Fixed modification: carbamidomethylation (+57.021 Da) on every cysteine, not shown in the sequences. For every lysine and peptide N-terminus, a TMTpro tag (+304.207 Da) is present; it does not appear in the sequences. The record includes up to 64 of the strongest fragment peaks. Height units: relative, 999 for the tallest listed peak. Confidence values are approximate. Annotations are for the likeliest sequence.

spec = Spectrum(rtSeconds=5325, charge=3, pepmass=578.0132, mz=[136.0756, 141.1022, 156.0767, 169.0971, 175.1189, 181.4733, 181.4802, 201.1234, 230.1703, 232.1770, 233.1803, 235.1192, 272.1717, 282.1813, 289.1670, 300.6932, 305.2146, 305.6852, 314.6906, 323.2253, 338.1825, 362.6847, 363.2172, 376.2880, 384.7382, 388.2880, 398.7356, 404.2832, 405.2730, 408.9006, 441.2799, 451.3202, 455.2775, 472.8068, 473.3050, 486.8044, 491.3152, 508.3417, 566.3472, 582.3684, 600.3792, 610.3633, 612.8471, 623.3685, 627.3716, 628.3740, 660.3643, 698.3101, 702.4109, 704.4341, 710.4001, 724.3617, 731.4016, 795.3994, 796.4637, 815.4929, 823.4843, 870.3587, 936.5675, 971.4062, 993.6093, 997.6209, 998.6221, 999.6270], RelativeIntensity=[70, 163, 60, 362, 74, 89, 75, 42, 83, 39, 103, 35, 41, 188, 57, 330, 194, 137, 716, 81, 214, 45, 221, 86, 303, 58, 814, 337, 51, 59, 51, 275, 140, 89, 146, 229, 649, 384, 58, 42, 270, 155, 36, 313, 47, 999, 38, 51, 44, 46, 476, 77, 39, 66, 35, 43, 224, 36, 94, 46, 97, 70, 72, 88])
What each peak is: 451.3202 = y1 | 508.3417 = y2 | 623.3685 = y3 | 710.4001 = y4 | 823.4843 = y5 | 936.5675 = y6 | 404.2832 = b1 | 491.3152 = b2 | 628.3740 = b3 | 314.6906 = b3++ | 363.2172 = b4++ | 796.4637 = b5 | 398.7356 = b5++ | 455.2775 = b6++ | 612.8471 = b9++ | 473.3050 = b2-H2O | 610.3633 = b3-H2O | 305.6852 = b3-H2O++ | 376.2880 = a1 | 600.3792 = a3 | 141.1022 = int PA-CO | 169.0971 = int PA | 201.1234 = int LS | 235.1192 = int HP | 282.1813 = int PAL | 305.2146 = whole tag
Match: VSHPALLSDGK
Assignment confidence: confident
Competing matches: nothing close
Precursor error: +0.1 ppm; Explained intensity: 70%; Cleavages seen: 10 of 10; Observed mass: 1731.018 Da; Residues whose order the peaks leave open: none

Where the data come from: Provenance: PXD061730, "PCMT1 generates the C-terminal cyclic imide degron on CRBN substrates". The study's record names Homo sapiens and Mus musculus. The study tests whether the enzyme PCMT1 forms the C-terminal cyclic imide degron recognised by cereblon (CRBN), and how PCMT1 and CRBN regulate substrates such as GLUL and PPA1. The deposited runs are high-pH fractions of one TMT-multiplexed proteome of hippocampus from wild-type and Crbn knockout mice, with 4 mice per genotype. The sample: run type: fraction series; material: hippocampus; tmt channels: wild type and Crbn knockout mice (4 each); fraction: 14. Cleavage enzyme: trypsin. How were the spectra acquired? On Orbitrap Eclipse, using HCD.